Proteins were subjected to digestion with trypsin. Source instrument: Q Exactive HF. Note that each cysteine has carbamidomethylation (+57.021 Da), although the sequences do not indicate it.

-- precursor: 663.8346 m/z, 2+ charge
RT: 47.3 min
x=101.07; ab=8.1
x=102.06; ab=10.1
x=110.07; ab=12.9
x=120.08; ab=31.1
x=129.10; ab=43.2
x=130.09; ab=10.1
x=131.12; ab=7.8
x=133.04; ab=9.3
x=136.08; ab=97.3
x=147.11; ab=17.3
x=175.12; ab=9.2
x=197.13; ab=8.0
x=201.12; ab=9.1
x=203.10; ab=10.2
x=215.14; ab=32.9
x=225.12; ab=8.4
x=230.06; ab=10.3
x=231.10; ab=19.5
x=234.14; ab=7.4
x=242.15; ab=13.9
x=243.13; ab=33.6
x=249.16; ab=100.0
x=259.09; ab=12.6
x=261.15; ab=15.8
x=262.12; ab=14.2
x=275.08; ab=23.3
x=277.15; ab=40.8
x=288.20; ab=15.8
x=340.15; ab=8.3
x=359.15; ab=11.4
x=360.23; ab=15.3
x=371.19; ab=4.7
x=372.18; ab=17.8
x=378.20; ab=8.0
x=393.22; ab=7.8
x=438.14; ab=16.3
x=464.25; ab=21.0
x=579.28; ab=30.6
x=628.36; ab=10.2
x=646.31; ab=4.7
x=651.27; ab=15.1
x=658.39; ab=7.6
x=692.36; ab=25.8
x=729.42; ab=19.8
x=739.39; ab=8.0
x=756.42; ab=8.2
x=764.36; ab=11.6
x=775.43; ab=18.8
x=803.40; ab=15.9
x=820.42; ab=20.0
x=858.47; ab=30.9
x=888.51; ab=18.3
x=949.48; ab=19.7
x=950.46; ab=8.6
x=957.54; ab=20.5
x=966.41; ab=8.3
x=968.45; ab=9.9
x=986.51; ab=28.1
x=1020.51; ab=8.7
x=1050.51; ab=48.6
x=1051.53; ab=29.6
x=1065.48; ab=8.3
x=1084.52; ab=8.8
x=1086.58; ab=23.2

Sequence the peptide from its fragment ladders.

The neutral mass is 1325.655 Da for the 2+ precursor at m/z 663.8346.

y fragments, read from the C-terminus, starting with one water and one proton (19.018):
y1 147.11: +128.09 = K
y3 393.22: +246.11 = tentatively M(+15.99) + V, order unknown
y4 464.25: +71.03 = A
y5 579.28: +115.03 = D
y6 692.36: +113.08 = L/I
y7 820.42: +128.06 = Q
y9 1050.51: +230.09 = tentatively E + T, or M + V, order unknown
From the last y ion to the intact peptide (MH+): 276.15 = tentatively L/I + Y, order unknown

b ladder, read from the N-terminal end, beginning with a proton (1.007):
b2 277.15: +276.14 = tentatively L/I + Y, order unknown
b3 378.20: +101.05 = T

Joining the ladders at b 378.20 and y 820.42: 129.05 = E

That gives {276.14}TEQLDA{246.11}K; these steps do not settle the rest. L stands for leucine or isoleucine, which have the same mass.

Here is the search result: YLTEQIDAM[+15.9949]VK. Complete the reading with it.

- YL: calculated 276.147, observed 276.14
- M[+15.9949]V: calculated 246.104, observed 246.11
Whole peptide: calculated 1325.654 Da, measured 1325.655.

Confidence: confident, 99%
Peak annotations: {"imm Q": 101.07, "imm E": 102.06, "y1-H2O+": 129.10, "y1-NH3+": 130.09, "imm Y": 136.08, "y1+": 147.11, "a2+": 249.16, "b2+": 277.15, "internal TEQ": 359.15, "internal EQI": 371.19, "b3+": 378.20, "y3+": 393.22, "y4+": 464.25, "y5+": 579.28, "y6-CH4SO+": 628.36, "y6+": 692.36, "y7-CH4SO+": 756.42, "y7-NH3+": 803.40, "y7+": 820.42, "y9-CH4SO+": 986.51, "y9+": 1050.51}